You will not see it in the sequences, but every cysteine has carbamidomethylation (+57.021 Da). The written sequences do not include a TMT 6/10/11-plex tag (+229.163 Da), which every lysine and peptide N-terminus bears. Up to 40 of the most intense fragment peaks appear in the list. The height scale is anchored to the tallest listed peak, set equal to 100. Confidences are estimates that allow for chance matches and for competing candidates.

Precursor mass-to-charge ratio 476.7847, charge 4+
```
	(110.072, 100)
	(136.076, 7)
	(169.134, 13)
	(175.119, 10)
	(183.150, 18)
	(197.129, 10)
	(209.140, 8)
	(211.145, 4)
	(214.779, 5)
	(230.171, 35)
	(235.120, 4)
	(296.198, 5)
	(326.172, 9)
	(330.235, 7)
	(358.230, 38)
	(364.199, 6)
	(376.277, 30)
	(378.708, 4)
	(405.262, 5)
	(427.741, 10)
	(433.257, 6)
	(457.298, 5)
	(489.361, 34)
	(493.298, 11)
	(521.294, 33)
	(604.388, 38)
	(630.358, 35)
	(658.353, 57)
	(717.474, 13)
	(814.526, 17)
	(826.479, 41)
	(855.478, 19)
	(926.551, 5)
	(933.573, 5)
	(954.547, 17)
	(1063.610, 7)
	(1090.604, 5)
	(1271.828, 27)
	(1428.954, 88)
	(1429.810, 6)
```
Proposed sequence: QYHPVVHPLDLK
Match probability: 99%
Formula: C84[13C]8H144N20[15N]2O21
Share of listed intensity explained: 68%
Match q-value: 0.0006
Protein: Kinetochore-associated protein NSL1 homolog (NSL1, Q96IY1)
Identified fragments:
m/z 110.072: H immonium
m/z 136.076: Y immonium
m/z 169.134: int(PV-CO)
m/z 183.150: int(PL-CO)
m/z 197.129: int(PV)
m/z 211.145: int(PL)
m/z 230.171: whole tag
m/z 235.120: int(HP)
m/z 296.198: int(PVV)
m/z 326.172: int(PLD)
m/z 330.235: a1
m/z 358.230: b1
m/z 376.277: y1
m/z 427.741: b5²⁺
m/z 433.257: int(HPVV)
m/z 489.361: y2
m/z 493.298: a2
m/z 521.294: b2
m/z 604.388: y3
m/z 630.358: a3
m/z 658.353: b3
m/z 717.474: y4
m/z 814.526: y5
m/z 933.573: y6-H2O
m/z 1090.604: b7

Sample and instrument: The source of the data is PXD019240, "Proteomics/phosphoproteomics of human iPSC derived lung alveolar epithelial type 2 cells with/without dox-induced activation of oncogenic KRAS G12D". The sample was prepared from Homo sapiens. Conditions of this sample: strain: iPSC line with NKX2-1 GFP and SFTPC tdTomato reporters; material: iPSC-derived alveolar epithelial type 2 cells; genotype: doxycycline-inducible KRAS G12D in AAVS1; extract: whole proteome; tmt mix: doxycycline vs vehicle. Digestion enzyme: trypsin. The instrument in this experiment was Q Exactive HF-X. Fragments with a clear isotope pattern were recalculated as singly charged ions.